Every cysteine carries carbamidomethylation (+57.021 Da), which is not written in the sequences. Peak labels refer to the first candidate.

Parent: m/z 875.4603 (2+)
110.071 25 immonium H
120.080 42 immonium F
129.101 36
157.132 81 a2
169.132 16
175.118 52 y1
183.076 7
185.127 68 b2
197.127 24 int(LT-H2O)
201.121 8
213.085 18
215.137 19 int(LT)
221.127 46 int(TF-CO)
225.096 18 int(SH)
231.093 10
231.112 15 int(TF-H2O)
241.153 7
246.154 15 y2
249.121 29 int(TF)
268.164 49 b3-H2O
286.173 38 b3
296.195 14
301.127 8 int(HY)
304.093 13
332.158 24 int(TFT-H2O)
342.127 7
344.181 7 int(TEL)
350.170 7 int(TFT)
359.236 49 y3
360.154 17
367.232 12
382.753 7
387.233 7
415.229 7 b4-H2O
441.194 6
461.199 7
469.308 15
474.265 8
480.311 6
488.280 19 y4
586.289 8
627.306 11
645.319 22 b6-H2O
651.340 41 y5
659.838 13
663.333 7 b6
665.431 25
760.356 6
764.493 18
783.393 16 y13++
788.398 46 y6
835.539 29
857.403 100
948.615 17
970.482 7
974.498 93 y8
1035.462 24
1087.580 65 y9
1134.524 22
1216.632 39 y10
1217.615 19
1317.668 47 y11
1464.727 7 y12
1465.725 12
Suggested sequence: ALTFTELVSHYELAR 99%
PTMs: none
Molecular formula: C80H124N20O24
Explained intensity: 66%
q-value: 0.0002
Protein's organism: Streptomyces coelicolor
Residues the ladder does not order: A1-L2, V8-S9

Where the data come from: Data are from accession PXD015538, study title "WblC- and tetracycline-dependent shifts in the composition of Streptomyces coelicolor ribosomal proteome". This one is from Streptomyces coelicolor A3(2). Sample details: strain: A3(2); material: 70S ribosome fraction; genotype: wild type; treatment: untreated. The protease used was trypsin. How were the spectra acquired? On Q Exactive, using HCD.